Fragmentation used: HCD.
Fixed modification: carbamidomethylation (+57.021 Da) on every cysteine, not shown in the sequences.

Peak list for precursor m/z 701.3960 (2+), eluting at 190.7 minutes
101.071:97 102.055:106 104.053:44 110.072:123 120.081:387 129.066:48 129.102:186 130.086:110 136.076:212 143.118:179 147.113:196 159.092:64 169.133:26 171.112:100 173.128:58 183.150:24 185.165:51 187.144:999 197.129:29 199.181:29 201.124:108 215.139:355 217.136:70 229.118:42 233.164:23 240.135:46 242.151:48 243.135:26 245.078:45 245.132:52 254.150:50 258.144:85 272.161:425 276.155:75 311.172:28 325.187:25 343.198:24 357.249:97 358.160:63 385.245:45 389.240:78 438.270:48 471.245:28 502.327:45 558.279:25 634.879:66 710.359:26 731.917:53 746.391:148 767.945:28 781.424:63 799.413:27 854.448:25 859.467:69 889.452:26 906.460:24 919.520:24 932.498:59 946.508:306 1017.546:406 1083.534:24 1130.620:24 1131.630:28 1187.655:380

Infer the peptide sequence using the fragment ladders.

The precursor is at m/z 701.3960, its charge is 2+, and its neutral mass is 1400.777 Da.

y series, read from the C-terminus, beginning at water plus a proton (19.018):
y1 147.113: +128.095 = K
y2 276.155: +129.042 = E
y3 389.240: +113.085 = L/I
y4 502.327: +113.087 = L/I
y6 746.391: +244.064 = perhaps D + E (order unknown)
y7 859.467: +113.076 = L/I
y8 946.508: +87.041 = S
y9 1017.546: +71.038 = A
y10 1130.620: +113.074 = L/I
y11 1187.655: +57.035 = G
The gap from the last y ion to the whole peptide (MH+) is 214.13, which corresponds to perhaps L/I + T (order unknown)

The b series goes from the N-terminus, and its starting value is a proton (1.007):
b2 215.139: +214.132 = perhaps L/I + T (order unknown)
b3 272.161: +57.022 = G
b4 385.245: +113.084 = L/I

So far the sequence reads [gap 214.132]GLASL[gap 244.064]LLEK, with masses in place of the unread parts. L = Leu or Ile.

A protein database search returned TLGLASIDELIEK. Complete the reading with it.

- TL: calculated 214.132, observed 214.132
- DE: calculated 244.070, observed 244.064
Calculated mass 1400.776 Da; observed 1400.777 Da.

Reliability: 0.99
Fragment assignments: [(102.055, "imm(E)"), (129.102, "y1-H2O"), (130.086, "y1-NH3"), (143.118, "int. LG-CO"), (147.113, "y1"), (171.112, "int. LG"), (173.128, "int. SI-CO"), (187.144, "a2"), (197.129, "b2-H2O"), (201.124, "int. SI"), (215.139, "b2"), (229.118, "int. ID"), (242.151, "int. GLA"), (243.135, "int. EL"), (245.078, "int. DE"), (254.150, "b3-H2O"), (258.144, "y2-H2O"), (272.161, "b3"), (276.155, "y2"), (357.249, "a4"), (358.160, "int. IDE"), (385.245, "b4"), (389.240, "y3"), (438.270, "b5-H2O"), (471.245, "int. IDEL"), (502.327, "y4"), (746.391, "y6"), (859.467, "y7"), (946.508, "y8"), (1017.546, "y9"), (1130.620, "y10"), (1131.630, "y10+i"), (1187.655, "y11")]